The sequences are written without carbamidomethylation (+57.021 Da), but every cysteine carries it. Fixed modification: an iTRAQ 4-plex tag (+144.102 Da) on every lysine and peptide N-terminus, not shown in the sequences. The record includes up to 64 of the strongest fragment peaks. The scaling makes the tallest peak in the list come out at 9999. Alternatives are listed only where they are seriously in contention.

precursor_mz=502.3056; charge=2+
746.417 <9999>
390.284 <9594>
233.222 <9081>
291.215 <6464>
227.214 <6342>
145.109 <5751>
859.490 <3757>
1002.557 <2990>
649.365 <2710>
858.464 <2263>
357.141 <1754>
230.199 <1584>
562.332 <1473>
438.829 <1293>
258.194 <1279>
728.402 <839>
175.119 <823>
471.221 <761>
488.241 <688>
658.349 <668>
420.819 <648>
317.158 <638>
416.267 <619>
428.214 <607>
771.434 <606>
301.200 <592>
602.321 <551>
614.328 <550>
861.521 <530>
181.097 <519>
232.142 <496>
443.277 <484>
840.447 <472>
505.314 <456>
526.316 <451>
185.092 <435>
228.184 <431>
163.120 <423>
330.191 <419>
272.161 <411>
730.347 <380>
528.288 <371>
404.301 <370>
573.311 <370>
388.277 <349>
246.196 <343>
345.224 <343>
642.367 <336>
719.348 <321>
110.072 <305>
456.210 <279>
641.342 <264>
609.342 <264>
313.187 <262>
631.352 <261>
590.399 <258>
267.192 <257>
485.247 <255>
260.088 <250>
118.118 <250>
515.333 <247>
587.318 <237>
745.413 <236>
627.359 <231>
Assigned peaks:
746.417 → y6
390.284 → y2
291.215 → y1
145.109 → cleaved tag
649.365 → y5
357.141 → int(PSGD)
230.199 → a1
562.332 → y4
258.194 → b1
728.402 → y6-H2O
614.328 → b5
505.314 → y3
185.092 → int(PS)
456.210 → int(PSGDV)
631.352 → y5-H2O
260.088 → int(SGD)
Possible peptides:
1. LPSGDVK (99%)
PTMs: only the fixed ones | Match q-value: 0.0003 | Species: Neisseria gonorrhoeae | Observed mass: 1002.597 Da | Residues the ladder does not order: none
Another precursor seems to contribute: SIAVPSER, charge 2, m/z 501.79; its peaks: y1 175.119, b2 345.224, b4 515.333, y5 587.318, y6 658.349, y7 771.434

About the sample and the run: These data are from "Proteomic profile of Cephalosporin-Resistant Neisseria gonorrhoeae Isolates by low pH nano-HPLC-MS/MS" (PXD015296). The sample material stems from Neisseria gonorrhoeae. Experimental condition: material: cells; medium: GC agar; time: 20 h growth; extract: whole-cell lysate, tryptic peptides; itraq channels: reference strain ATCC 49226 (114) and three cephalosporin-resistant clinical isolates (115, 116, 117). The protein sample was treated with trypsin for digestion. MS instrument: Q Exactive.